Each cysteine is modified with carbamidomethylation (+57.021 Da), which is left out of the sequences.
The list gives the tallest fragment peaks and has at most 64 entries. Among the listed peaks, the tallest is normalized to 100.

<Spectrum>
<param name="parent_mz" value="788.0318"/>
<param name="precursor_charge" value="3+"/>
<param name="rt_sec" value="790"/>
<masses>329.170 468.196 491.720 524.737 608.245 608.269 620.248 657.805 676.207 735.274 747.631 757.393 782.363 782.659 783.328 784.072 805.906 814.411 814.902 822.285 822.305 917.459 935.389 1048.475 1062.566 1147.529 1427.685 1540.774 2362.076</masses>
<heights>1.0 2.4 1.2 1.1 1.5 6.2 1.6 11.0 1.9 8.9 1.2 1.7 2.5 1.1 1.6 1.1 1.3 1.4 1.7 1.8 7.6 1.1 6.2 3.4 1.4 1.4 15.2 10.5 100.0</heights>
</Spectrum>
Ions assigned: 620.25 y6, 735.27 y7 +N[Deamidated], 822.31 y8 +S, 935.39 y9 +I, 468.20 y9^2, 1048.48 y10 +L, 524.74 y10^2, 1147.53 y11 +V, 608.27 b12^2, 657.81 b13^2 +V, 1427.69 b14 +L, 1540.77 b15 +I, 814.41 b16^2 +S, 782.36 precursor-17^3, 2362.08 precursor
Hits:
* VGDEEHPHSGVAVLISN[Deamidated]GEDGDK	fairly confident, 90%
Mods: deamidation on N17
Formula: C98H152N28O40
Error: +0.6 ppm
Share of listed intensity explained: 90%
Protein's organism: Akkermansia muciniphila
Order not shown by the fragments: V1-A12, G18-K23

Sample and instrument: Species of origin: Akkermansia muciniphila ATCC BAA-835. Conditions of this sample: strain: ATCC BAA-835; treatment: monoculture; medium: BHI base medium; material: cell pellet; time: 24 h. Proteolysis: trypsin. Spectra were acquired on timsTOF Pro.